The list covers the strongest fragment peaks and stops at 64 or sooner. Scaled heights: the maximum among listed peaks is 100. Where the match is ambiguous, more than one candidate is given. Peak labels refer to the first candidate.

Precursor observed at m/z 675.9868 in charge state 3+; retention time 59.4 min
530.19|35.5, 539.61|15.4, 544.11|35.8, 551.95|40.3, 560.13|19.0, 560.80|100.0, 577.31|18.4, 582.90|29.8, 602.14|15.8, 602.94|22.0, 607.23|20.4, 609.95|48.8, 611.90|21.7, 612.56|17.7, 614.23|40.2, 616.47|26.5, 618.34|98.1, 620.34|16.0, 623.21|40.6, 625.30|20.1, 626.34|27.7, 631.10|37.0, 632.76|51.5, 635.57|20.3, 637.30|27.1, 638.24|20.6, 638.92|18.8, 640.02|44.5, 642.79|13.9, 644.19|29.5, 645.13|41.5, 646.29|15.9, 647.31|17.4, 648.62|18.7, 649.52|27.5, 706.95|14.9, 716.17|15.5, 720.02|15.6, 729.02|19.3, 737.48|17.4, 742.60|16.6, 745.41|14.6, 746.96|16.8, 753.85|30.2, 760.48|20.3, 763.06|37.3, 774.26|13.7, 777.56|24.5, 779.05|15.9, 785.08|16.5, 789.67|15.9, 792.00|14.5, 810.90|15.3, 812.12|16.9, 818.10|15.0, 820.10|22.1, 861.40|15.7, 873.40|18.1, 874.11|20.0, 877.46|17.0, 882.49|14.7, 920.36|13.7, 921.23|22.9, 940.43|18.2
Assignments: 577.31 is y5+ | 777.56 is y7+ +TV | 940.43 is y8+ +Y | 763.06 is y13++ | 820.10 is y14++ +N | 614.23 is y16+++ +SN | 544.11 is b10++ | 625.30 is b11++ +Y | 753.85 is b14++ +TVG | 818.10 is b15++ +K | 882.49 is b16++ +E
Candidate peptides:
1) DASNNYARGHYTVGKEMI, almost certain
Mods: none | Precursor error: +0.6 ppm | Matched intensity: 17% | Backbone bonds with an ion: 9 of 17 | Protein match: Tubulin alpha-1 chain (nda2, P04688) | Position in protein: 102-119

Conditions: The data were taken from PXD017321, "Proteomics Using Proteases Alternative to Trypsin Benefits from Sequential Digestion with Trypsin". The biological source of the sample is Schizosaccharomyces pombe OY26. Sample details: strain: oy26; material: whole cell lysate; extract: in-gel digest with AspN. Proteins were cut into peptides with Asp-N. Fragmentation by CID; spectra measured on LTQ Orbitrap Elite. Fragment m/z values are accurate only to about 0.5.